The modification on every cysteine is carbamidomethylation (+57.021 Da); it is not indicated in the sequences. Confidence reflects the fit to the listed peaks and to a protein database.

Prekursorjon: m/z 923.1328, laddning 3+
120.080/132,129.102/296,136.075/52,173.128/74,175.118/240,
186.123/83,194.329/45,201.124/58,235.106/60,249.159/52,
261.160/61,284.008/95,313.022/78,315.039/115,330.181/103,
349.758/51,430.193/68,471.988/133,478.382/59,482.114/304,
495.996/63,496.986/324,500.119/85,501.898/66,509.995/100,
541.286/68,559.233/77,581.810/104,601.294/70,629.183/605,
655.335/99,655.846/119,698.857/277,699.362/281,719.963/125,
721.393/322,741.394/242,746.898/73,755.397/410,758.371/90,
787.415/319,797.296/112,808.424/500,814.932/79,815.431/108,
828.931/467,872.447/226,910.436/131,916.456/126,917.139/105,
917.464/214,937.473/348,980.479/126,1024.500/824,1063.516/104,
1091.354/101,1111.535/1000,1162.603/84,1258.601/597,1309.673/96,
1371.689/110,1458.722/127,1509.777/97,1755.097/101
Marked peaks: 175.12 is y1, 721.39 is y6, 808.42 is y7, 937.47 is y8, 1024.50 is y9, 1111.54 is y10, 1258.60 is y11, 1371.69 is y12, 1458.72 is y13, 186.12 is b2, 430.19 is b4, 559.23 is b5, 758.37 is b7, 1162.60 is b10, 581.81 is b10^2+, 1309.67 is b11, 655.34 is b11^2+, 698.86 is b12^2+, 1509.78 is b13, 755.40 is b13^2+, 828.93 is b14^2+, 872.45 is b15^2+, 980.48 is b17^2+, 917.14 is precursor-H2O^3+, 917.46 is precursor-NH3^3+, 173.13 is int SL-CO, 201.12 is int SL, 235.11 is int FS, 261.16 is int IF, 120.08 is imm(F), 136.08 is imm(Y), 699.36 is b12^2+ iso1
Candidate: GKDEEKAKYIFSLFSSESGNYVIR
Confidence in the match: 99%
Error: -3.6 ppm; Bonds covered: 14 of 23; Protein match: Ubiquitin carboxyl-terminal hydrolase 32 (USP32, Q8NFA0); Residues: 90-113; Species: Homo sapiens; Precursor neutral mass: 2766.377 Da; Residues the ladder does not order: G1-K2, D3-E4, K6-A7, K8-I10, G19-I23

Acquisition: The specimen is from Homo sapiens. Digestion enzyme: trypsin. Acquired with HCD fragmentation.